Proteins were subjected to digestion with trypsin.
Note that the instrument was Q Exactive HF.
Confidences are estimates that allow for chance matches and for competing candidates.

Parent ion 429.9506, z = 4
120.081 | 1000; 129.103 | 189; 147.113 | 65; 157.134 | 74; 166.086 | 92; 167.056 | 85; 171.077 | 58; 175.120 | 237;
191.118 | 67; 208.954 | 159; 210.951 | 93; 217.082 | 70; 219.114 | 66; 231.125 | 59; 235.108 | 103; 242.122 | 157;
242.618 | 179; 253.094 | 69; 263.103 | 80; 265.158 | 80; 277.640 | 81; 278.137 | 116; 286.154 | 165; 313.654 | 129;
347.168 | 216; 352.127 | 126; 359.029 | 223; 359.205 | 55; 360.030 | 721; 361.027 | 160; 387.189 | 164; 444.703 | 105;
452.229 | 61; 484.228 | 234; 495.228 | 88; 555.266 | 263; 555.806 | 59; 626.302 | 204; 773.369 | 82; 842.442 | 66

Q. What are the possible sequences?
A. KHDAFETDFAAHGDR (prob. 0.99)

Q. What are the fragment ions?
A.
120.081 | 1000 [imm F]; 129.103 | 189 [?]; 147.113 | 65 [?]; 157.134 | 74 [?]; 166.086 | 92 [?]; 167.056 | 85 [?]; 171.077 | 58 [?]; 175.120 | 237 [y1];
191.118 | 67 [AF-CO internal]; 208.954 | 159 [?]; 210.951 | 93 [?]; 217.082 | 70 [TD internal]; 219.114 | 66 [AF internal]; 231.125 | 59 [?]; 235.108 | 103 [DF-CO internal]; 242.122 | 157 [?];
242.618 | 179 [y4(2+)]; 253.094 | 69 [HD internal]; 263.103 | 80 [DF internal]; 265.158 | 80 [?]; 277.640 | 81 [?]; 278.137 | 116 [y5(2+)]; 286.154 | 165 [?]; 313.654 | 129 [y6(2+)];
347.168 | 216 [y3]; 352.127 | 126 [?]; 359.029 | 223 [?]; 359.205 | 55 [?]; 360.030 | 721 [?]; 361.027 | 160 [?]; 387.189 | 164 [y7(2+)]; 444.703 | 105 [y8(2+)];
452.229 | 61 [b4]; 484.228 | 234 [y4]; 495.228 | 88 [y9(2+)]; 555.266 | 263 [y5]; 555.806 | 59 [?]; 626.302 | 204 [y6]; 773.369 | 82 [y7]; 842.442 | 66 [?]